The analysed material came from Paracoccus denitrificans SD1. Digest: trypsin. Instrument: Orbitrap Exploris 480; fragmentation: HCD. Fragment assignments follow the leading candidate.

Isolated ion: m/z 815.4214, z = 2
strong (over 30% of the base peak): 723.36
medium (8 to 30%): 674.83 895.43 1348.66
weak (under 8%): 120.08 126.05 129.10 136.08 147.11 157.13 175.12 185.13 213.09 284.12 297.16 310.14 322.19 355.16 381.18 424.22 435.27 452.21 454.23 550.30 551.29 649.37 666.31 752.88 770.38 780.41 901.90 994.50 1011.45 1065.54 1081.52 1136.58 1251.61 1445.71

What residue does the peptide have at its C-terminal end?
Arginine, symbol R.

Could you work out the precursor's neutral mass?
Result 1628.828 Da; calc: (m/z − 1.00728) × 2.

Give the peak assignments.
175.12 → y1
322.19 → y2
435.27 → y3
550.30 → y4
649.37 → y5
780.41 → y6
895.43 → y7
994.50 → y8
1065.54 → y9
1136.58 → y10
1251.61 → y11
1348.66 → y12
674.83 → y12^2
1445.71 → y13
723.36 → y13^2
185.13 → b2
157.13 → a2
213.09 → internal PD
284.12 → internal PDA
310.14 → internal PPD
355.16 → internal PDAA
381.18 → internal PPDA
452.21 → internal PPDAA
454.23 → internal PDAAV
551.29 → internal PPDAAV
120.08 → imm F

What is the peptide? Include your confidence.
ALPPDAAVDMVDIFR (confidence 99%)

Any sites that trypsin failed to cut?
None were missed.

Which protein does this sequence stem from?
CoA-binding domain protein (Pden_3824, A1B8P6), residues 78 to 92.